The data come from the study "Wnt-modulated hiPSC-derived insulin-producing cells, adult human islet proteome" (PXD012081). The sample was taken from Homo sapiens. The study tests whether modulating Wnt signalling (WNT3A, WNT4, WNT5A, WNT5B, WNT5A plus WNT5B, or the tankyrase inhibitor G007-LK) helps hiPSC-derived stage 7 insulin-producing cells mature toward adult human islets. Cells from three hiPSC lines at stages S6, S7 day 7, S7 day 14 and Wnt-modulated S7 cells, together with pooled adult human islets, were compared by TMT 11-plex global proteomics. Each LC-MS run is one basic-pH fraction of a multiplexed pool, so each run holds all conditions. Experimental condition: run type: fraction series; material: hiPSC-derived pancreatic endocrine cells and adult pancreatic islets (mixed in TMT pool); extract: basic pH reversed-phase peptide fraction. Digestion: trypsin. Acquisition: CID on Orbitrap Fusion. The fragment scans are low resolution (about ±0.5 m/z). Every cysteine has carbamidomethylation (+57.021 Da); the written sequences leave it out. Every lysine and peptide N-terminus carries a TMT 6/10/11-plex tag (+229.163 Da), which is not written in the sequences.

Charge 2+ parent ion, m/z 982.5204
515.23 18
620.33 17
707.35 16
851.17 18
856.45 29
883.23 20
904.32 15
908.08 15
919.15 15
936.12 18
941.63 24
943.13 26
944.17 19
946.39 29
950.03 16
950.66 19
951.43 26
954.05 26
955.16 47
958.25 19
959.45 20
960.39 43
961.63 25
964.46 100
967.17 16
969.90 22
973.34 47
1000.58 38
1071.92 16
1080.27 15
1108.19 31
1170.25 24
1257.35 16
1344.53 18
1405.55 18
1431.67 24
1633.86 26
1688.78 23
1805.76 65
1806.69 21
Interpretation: TTTSSSGLGSPMIVGSPR
Match confidence: 99%
Chemical formula: C79[13C]4H143N22[15N]O29S
Mass error: +0.8 ppm
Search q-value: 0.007
Source protein: Myeloid-associated differentiation marker (MYADM, Q96S97)
Protein positions: 13-30
Neutral mass: 1963.026 Da
Cleavage: one end was not made by the enzyme
Ion assignments:
515.23  y(5) or b(3)-H2O
620.33  b(4)
707.35  b(5)
851.17  b(7)
856.45  y(8)
946.39  b(8)-H2O
964.46  b(8)
973.34  precursor-H2O²⁺
1000.58  y(10)
1344.53  y(14)
1431.67  y(15)
1633.86  y(17)